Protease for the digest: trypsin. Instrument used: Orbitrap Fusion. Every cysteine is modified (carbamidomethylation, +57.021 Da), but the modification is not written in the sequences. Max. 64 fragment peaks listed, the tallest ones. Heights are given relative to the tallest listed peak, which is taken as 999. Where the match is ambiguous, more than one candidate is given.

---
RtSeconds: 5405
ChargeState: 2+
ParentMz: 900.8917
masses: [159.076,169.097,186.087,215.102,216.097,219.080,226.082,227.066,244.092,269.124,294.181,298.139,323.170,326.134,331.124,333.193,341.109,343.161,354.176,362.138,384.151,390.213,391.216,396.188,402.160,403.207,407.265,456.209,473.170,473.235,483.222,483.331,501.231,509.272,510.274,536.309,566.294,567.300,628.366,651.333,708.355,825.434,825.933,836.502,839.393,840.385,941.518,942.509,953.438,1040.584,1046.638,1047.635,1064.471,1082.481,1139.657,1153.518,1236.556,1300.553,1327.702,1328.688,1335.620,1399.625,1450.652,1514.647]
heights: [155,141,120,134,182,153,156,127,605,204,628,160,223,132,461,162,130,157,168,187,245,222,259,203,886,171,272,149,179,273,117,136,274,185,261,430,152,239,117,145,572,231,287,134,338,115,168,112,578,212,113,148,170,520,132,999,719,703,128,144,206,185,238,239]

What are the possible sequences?
ASQDVM(+15.99)AENMGDELFK (high, 99%)

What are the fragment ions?
159.076: b2; 215.102: internal-DV; 216.097: internal-SQ; 219.080: internal-M(+15.99)A; 244.092: internal-QD; 269.124: b3-H2O; 294.181: y2; 331.124: internal-SQD; 343.161: internal-QDV; 362.138: internal-DVM(+15.99); 384.151: b4-H2O; 402.160: b4; 407.265: y3; 473.235: a5; 483.222: b5-H2O; 501.231: b5; 536.309: y4; 651.333: y5; 708.355: y6; 839.393: y7; 953.438: y8; 1064.471: y9-H2O; 1082.481: y9; 1153.518: y10; 1236.556: y11-CH4SO; 1300.553: y11; 1335.620: y12-CH4SO; 1399.625: y12; 1450.652: y13-CH4SO; 1514.647: y13

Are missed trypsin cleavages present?
The peptide contains none.

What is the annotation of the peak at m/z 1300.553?
At m/z 1300.553 the ion is y11, which denotes the last 11 residues (MAENMGDELFK), charge 1+.